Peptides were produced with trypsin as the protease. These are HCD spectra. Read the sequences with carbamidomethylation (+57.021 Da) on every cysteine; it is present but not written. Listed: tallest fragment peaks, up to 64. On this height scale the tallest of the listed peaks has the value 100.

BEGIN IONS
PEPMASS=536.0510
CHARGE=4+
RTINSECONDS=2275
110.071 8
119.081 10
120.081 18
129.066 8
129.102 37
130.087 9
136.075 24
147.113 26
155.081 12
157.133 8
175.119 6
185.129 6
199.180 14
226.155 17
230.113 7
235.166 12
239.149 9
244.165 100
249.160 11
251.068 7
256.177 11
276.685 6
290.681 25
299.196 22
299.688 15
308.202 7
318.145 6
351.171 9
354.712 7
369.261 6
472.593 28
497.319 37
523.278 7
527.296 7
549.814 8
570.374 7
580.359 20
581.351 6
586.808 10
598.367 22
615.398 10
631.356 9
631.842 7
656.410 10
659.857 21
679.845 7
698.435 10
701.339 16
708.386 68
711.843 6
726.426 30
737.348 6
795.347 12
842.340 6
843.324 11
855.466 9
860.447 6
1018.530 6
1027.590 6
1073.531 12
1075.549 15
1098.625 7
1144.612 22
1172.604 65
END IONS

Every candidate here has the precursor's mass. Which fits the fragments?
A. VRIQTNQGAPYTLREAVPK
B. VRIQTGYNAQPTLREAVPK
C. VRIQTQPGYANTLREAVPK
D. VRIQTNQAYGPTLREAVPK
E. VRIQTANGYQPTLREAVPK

VRIQTQPGYANTLREAVPK, listed as C.

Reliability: high
Marked peaks:
b2-NH3++	120.081
y1-H2O	129.102
y1-NH3	130.087
imm Y	136.075
y1	147.113
internal PG	155.081
y2-H2O	226.155
internal QT	230.113
b2-NH3	239.149
y2	244.165
b4++	249.160
b2	256.177
b5-H2O++	290.681
b5++	299.688
internal PGY	318.145
b6-H2O++	354.712
b3	369.261
y13+++	472.593
b4	497.319
y10++	549.814
a5	570.374
b5-H2O	580.359
b5	598.367
y12++	659.857
a6	698.435
y13++	708.386
b6	726.426
b15-H2O++	855.466
y9	1027.590
y10	1098.625